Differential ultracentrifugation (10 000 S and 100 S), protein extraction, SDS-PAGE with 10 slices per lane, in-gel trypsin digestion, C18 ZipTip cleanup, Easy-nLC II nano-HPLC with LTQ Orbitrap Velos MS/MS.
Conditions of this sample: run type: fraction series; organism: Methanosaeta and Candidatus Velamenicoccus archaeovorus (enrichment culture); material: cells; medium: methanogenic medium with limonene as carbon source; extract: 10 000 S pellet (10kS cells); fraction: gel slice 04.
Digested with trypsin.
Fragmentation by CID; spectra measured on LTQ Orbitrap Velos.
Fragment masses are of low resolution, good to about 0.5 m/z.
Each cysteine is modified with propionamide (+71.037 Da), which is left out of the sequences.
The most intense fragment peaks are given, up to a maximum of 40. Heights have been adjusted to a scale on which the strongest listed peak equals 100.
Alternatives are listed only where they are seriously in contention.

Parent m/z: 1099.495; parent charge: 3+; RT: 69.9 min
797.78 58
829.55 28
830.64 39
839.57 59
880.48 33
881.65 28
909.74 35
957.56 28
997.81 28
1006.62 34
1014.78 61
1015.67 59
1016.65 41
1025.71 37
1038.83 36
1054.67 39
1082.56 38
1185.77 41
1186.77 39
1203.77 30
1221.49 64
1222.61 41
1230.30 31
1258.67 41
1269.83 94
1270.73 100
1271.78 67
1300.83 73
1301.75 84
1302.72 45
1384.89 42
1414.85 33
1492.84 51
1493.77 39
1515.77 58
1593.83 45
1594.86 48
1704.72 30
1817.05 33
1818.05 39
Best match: YAHSESSQMTVGM[Oxidation]DYPLNPFWTASIYER, probability 0.70; or YAHSESSQM[Oxidation]TVGMDYPLNPFWTASIYER, probability 0.20
Neutral mass: 3295.463 Da
Peak labels, taking the likeliest candidate:
| m/z | ion |
|---|---|
| 839.57 | y7 |
| 1025.71 | y8 |
| 1269.83 | y10 |
| 1593.83 | y13 |
| 1038.83 | y17^2+ |
| 1221.49 | b11 |
| 957.56 | b17^2+ |
| 1014.78 | b18^2+ |
| 1203.77 | b11-18 or y20^2+ |
| 1222.61 | b11 iso1 |
| 1594.86 | y13 iso1 |